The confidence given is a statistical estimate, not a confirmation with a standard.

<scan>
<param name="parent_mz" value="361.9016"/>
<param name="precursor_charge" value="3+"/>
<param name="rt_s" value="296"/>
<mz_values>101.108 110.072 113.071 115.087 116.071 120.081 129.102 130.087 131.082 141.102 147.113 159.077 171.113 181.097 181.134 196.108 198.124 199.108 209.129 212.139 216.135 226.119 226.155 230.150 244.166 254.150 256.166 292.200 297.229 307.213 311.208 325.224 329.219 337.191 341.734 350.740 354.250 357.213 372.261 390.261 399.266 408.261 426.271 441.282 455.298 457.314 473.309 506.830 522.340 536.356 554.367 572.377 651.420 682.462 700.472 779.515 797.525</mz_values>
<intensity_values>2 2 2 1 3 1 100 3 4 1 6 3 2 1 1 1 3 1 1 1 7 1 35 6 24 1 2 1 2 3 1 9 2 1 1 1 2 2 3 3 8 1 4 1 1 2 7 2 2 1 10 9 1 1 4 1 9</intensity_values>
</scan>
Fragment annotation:
ion	m/z
y1	147.113
y2	244.166
y3	372.261
y4	473.309
y5	572.377
y6	700.472
y6++	350.740
y7	797.525
y7++	399.266
y9++	506.830
b2	159.077
y1-H2O	129.102
y1-NH3	130.087
y2-H2O	226.155
y3-H2O	354.250
y4-H2O	455.298
y5-H2O	554.367
y6-H2O	682.462
y6-H2O++	341.734
y7-H2O	779.515
y7-H2O++	390.261
a2	131.082
internal KVT-H2O	311.208
internal PKV	325.224
internal KVT	329.219
internal PKVT	426.271
internal SKPK	441.282
internal KVTK	457.314
internal PKVTKP	651.420
imm K	101.108
Sequence: ASKPKVTKPK
Reliability: 99%
Other possibilities: none
Modifications: none | Elemental formula: C49H90N14O13 | Monoisotopic mass: 1082.6812 Da | Mass error: +1.7 ppm | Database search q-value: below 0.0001 | Order not fixed by the main ion series: none

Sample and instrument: Organism of origin: Mus musculus. Sample conditions: fraction: SAX fraction pH 11. The protein sample was treated with trypsin for digestion. Fragmentation by HCD.